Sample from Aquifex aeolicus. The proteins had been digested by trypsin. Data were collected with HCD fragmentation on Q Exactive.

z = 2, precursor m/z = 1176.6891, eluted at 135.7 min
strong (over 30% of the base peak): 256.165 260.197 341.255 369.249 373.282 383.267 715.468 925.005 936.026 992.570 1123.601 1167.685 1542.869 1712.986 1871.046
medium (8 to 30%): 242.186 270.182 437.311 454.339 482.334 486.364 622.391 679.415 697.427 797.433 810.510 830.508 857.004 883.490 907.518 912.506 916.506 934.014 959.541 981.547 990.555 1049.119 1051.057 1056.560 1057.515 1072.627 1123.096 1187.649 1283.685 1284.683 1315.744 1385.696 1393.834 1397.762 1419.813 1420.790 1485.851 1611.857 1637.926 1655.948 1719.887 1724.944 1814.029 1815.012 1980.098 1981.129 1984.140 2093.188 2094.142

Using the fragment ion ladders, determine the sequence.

The precursor ion (m/z 1176.6891, charge 2+) has a neutral mass of 2351.364 Da.

With water plus a proton (19.018) as the starting point, the y ladder from the C-terminus reads:
y2 260.197: +241.179 = perhaps K + L/I (order unknown)
y3 373.282: +113.085 = L/I
y4 486.364: +113.082 = L/I
y6 715.468: +229.104 = perhaps Q + T (order unknown)
y7 830.508: +115.040 = D
y8 959.541: +129.033 = E
y9 1072.627: +113.086 = L/I
y10 1187.649: +115.022 = D
y11 1315.744: +128.095 = K
y13 1485.851: +170.107 = perhaps A + V, or G + L/I (order unknown)
y14 1542.869: +57.018 = G
y15 1655.948: +113.079 = L/I
y16 1712.986: +57.038 = G
y17 1814.029: +101.043 = T
y18 1871.046: +57.017 = G
y19 1984.140: +113.094 = L/I
Intact peptide (MH+) less the final y ion: 368.23 = a gap that this step does not resolve

The b series is read from the N-terminus and starts from a proton (1.007):
b? 256.165: +255.158 = perhaps R + V (order unknown)
b? 369.249: +113.084 = L/I
b? 482.334: +113.085 = L/I
b? 697.427: +215.093 = perhaps N + T, or Q + S (order unknown)
b? 810.510: +113.083 = L/I
b? 1393.834: +583.324 = a gap that this step does not resolve
b? 1980.098: +586.264 = a gap that this step does not resolve
b? 2093.188: +113.090 = L/I
Remaining mass between the last b ion and MH+ - H2O: 241.17 = perhaps K + L/I (order unknown)

These singly charged ions give only part of the sequence: [255.158 Da]LLGTGLG[170.107 Da]KDLED[229.104 Da]LL[241.179 Da]. L stands for leucine or isoleucine, which have the same mass.

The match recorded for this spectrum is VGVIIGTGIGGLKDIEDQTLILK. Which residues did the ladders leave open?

255.158: VGV, 255.158 by calculation
170.107: GL, 170.106 by calculation
229.104: QT, 229.106 by calculation
241.179: LK, 241.179 by calculation
The peptide's calculated mass is 2351.368 Da.

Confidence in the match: 99%
Fragment assignments: 260.197 is y2+ | 373.282 is y3+ | 486.364 is y4+ | 715.468 is y6+ | 830.508 is y7+ | 959.541 is y8+ | 1072.627 is y9+ | 1187.649 is y10+ | 1315.744 is y11+ | 1485.851 is y13+ | 1542.869 is y14+ | 1655.948 is y15+ | 1712.986 is y16+ | 857.004 is y16++ | 1814.029 is y17+ | 907.518 is y17++ | 1871.046 is y18+ | 936.026 is y18++ | 1984.140 is y19+ | 992.570 is y19++ | 1049.119 is y20++ | 256.165 is b3+ | 369.249 is b4+ | 482.334 is b5+ | 697.427 is b8+ | 810.510 is b9+ | 1393.834 is b15+ | 1637.926 is b17+ | 883.490 is b18++ | 934.014 is b19++ | 1980.098 is b20+ | 990.555 is b20++ | 2093.188 is b21+ | 242.186 is y2-H2O+ | 622.391 is b7-H2O+ | 679.415 is b8-H2O+ | 925.005 is b19-H2O++ | 981.547 is b20-H2O++ | 341.255 is a4+ | 454.339 is a5+ | 1167.685 is precursor-H2O++ | 270.182 is int GVI | 383.267 is int GVII